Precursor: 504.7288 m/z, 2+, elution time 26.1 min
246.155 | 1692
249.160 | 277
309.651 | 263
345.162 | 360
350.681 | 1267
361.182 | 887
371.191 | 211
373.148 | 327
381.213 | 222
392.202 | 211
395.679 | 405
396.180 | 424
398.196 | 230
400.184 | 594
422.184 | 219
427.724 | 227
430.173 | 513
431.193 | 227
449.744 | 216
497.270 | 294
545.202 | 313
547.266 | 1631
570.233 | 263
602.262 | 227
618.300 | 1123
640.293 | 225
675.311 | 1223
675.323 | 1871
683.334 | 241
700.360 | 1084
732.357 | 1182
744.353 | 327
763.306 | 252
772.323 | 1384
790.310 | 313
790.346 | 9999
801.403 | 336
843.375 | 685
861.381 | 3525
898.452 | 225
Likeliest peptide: FAN[Deamidated]GAWDAR [99%]
PTMs: deamidation on N3 | Chemical formula: C45H61N13O14 | Error: -3.0 ppm | Explained intensity: 70% | Bonds covered: 7 of 8 | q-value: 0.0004 | Protein match: Zinc metalloprotease (CCNA_03619, A0A0H3CCN8) | Protein positions: 83-91 | Species: Caulobacter vibrioides
Ions assigned: 790.346: y7, 861.381: y8, 675.323: y6, 246.155: y2, 547.266: y4, 772.323: y7-H2O, 618.300: y5, 361.182: y3, 843.375: y8-H2O, 430.173: int. N[Deamidated]GAW, 395.679: y7 2+, 373.148: b4-H2O, 309.651: y5 2+, 763.306: b7, 431.193: y8 2+, 422.184: y8-H2O 2+

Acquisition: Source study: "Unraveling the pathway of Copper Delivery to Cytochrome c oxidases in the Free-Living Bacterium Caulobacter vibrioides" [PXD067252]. The biological material was derived from Caulobacter vibrioides NA1000. Sample conditions: strain: NA1000; material: whole cells. Digested with trypsin. Data were collected on timsTOF Pro.